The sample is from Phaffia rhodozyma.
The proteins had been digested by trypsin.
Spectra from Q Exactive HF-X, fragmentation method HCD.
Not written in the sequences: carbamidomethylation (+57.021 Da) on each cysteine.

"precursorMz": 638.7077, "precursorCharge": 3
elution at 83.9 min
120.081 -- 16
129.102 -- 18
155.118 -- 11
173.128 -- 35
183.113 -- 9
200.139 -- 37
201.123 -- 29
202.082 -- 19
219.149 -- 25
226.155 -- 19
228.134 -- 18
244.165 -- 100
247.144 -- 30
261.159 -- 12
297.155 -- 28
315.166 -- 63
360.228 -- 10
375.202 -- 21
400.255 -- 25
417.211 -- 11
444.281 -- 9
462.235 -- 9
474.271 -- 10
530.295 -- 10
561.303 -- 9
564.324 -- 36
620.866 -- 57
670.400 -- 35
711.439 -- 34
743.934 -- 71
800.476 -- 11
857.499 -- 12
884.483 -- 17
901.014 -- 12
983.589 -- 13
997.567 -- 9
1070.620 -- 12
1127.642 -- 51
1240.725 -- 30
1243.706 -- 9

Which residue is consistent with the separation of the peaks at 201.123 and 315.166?
The residue matching the gap of 114.043 is asparagine (N), residue mass 114.043.

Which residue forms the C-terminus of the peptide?
Lysine [K].

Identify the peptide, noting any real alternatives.
LSNIFVIGSGSKPAVSLPK 0.99

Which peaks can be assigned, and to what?
y2 244.165
y15^2+ 743.934
b3 315.166
y13^2+ 620.866
y12 1127.642
int. NI-CO 200.139
y12^2+ 564.324
y14^2+ 670.400
a2 173.128
y7 711.439
y13 1240.725
int. FV 247.144
b2 201.123
b3-H2O 297.155
int. FV-CO 219.149
int. NIF 375.202
int. SN 202.082
y2-H2O 226.155
y1-H2O 129.102
int. NI 228.134
imm F 120.081
y10 983.589
y18^2+ 901.014
int. IF 261.159
y17^2+ 857.499
y11 1070.620
y16^2+ 800.476
int. NIFV 474.271
int. IFV 360.228
y4 444.281
int. SNIF 462.235
b2-H2O 183.113

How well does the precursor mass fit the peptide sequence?
Compared with the calculated m/z (638.7068), the error amounts to +1.4 ppm.

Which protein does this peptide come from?
40S ribosomal protein S4 (A0A0F7SUM4), residues 222 to 240.

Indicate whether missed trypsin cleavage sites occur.
The peptide contains none.